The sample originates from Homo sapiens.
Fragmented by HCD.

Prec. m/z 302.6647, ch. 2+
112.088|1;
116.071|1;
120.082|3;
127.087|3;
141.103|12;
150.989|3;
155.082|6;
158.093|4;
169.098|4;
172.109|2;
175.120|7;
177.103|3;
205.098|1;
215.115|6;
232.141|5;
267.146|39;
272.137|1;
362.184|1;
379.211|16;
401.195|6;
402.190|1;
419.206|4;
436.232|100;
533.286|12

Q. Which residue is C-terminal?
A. R, arginine.

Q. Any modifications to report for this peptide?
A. The answer is no.

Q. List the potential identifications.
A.
#1 APGFGR (confidence 99%)

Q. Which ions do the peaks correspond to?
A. 175.120 [y1 +R], 232.141 [y2 +G], 379.211 [y3 +F], 436.232 [y4 +G], 533.286 [y5 +P], 267.146 [y5^2+], 169.098 [b2 +AP], 158.093 [y1-NH3], 215.115 [y2-NH3], 362.184 [y3-NH3], 419.206 [y4-NH3], 141.103 [a2], 127.087 [PG-CO internal], 155.082 [PG internal], 177.103 [GF-CO internal], 205.098 [GF internal], 112.088 [Imm-R-NH3], 120.082 [Imm-F]

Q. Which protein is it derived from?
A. Brain-enriched guanylate kinase-associated protein (BEGAIN, Q9BUH8), residues 365 to 370; number of other genes with the same peptide: 1.

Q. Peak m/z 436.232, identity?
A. Ion: y4. m/z: 436.232. Corresponds to the last 4 residues (GFGR), charge 1+.